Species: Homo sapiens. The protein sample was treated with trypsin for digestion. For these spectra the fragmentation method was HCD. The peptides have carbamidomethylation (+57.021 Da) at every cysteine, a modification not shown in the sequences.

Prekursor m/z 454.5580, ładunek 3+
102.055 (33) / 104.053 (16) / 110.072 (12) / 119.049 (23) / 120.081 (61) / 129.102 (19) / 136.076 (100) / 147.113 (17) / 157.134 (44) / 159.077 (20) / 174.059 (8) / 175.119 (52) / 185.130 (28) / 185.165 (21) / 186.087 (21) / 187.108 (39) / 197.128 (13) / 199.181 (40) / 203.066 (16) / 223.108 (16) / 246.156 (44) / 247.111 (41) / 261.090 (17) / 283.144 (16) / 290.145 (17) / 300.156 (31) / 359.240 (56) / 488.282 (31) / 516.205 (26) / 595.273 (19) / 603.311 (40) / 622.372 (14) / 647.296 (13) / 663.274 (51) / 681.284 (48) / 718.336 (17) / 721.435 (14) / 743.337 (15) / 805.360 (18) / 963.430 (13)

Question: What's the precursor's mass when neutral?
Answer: Computed: 1360.652 Da. Method: (m/z − 1.00728) × 3.

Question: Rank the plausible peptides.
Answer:
1. ALDVSASDDEIAR - confident

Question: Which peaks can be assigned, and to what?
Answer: {"175.12": "y1", "246.16": "y2", "359.24": "y3", "488.28": "y4", "603.31": "y5", "718.34": "y6", "963.43": "y9", "185.13": "b2", "300.16": "b3", "157.13": "a2", "102.06": "E immonium"}

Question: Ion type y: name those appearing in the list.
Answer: y1, y2, y3, y4, y5, y6 and y9.